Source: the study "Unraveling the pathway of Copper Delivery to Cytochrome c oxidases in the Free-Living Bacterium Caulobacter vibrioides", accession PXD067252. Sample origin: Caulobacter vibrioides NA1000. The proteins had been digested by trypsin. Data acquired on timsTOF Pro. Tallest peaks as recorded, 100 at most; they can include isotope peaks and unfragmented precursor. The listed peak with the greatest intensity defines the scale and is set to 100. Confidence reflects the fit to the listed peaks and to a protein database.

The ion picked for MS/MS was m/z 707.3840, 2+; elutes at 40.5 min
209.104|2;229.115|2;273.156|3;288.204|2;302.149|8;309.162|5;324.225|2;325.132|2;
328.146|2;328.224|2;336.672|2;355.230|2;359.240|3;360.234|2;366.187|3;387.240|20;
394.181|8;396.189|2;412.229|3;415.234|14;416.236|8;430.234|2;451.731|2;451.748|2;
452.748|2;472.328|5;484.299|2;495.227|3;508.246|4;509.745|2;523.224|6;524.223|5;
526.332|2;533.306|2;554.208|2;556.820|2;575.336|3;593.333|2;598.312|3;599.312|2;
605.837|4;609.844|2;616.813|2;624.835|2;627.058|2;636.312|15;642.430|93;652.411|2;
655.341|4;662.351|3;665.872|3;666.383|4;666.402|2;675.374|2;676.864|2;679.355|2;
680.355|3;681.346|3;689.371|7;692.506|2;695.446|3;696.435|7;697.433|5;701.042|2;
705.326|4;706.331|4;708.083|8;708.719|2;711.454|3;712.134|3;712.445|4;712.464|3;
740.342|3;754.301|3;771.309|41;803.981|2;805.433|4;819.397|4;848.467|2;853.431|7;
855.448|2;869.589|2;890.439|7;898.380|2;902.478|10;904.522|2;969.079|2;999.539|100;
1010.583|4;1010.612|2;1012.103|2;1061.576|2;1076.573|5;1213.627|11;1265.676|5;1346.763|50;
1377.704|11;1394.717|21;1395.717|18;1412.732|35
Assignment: FGPLPPETDSLLK [very likely]
Precursor mass error: -1.2 ppm
Bonds covered: 5 of 12
Taxon: Caulobacter vibrioides
Precursor neutral mass: 1412.753 Da
Ions assigned:
* 575.336 = y5+
* 805.433 = y7+
* 902.478 = y8+
* 451.748 = y8++
* 999.539 = y9+
* 556.820 = y10++
* 302.149 = b3+
* 415.234 = b4+
* 624.835 = y12-H2O++
* 387.240 = a4+
* 416.236 = b4+ isotope